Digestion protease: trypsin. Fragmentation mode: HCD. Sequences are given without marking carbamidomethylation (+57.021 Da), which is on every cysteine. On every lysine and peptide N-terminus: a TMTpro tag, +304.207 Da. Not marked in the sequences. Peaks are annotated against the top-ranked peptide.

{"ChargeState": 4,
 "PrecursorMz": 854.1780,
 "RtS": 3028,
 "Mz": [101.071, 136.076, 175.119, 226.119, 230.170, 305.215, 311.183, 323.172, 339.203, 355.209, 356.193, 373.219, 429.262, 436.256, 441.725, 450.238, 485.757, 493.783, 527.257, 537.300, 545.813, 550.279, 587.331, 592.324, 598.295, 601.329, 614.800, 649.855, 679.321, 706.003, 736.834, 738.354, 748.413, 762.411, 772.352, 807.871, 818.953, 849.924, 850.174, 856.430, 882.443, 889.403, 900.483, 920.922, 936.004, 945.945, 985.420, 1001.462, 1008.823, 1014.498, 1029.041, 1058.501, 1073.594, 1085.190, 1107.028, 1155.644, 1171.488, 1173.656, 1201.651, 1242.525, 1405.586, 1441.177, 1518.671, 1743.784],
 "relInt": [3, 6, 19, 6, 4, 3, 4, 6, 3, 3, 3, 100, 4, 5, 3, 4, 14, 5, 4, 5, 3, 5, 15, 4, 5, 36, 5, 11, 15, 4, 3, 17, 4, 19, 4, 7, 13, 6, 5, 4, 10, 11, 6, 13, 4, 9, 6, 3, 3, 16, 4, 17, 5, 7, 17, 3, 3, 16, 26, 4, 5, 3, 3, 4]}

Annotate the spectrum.
y1 (175.119); y3 (373.219); y8(2+) (450.238); y9(2+) (485.757); y10(2+) (550.279); y11(2+) (614.800); y12(2+) (679.321); y13(2+) (736.834); y14(2+) (772.352); y15(2+) (807.871); y16(2+) (889.403); y17(2+) (945.945); y19(2+) (1058.501); y19(3+) (706.003); y20(2+) (1107.028); y20(3+) (738.354); b5(2+) (429.262); b6(2+) (493.783); b7 (1073.594); b7(2+) (537.300); b8 (1201.651); b8(2+) (601.329); b9(2+) (649.855); b11(2+) (762.411); b12(2+) (818.953); b13(2+) (900.483); b14(2+) (936.004); b16(2+) (1029.041); b25(3+) (1014.498); y3-18 (355.209); y3-17 (356.193); y8-17 (882.443); y8-17(2+) (441.725); y18-17(2+) (1001.462); b8-18(2+) (592.324); a8 (1173.656); precursor-17(4+) (849.924); int(QP) (226.119); int(RGP) (311.183); int(QPP) (323.172); int(PQL) (339.203); int(PPQL) (436.256); int(PGTRD) (527.257); Imm-Q (101.071); Imm-Y (136.076); tag ion (305.215); precursor-17(4+) iso1 (850.174)

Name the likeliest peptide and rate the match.
IRGPEESQPPQLYAADEEEAPGTRDPTR [near certain, 99%]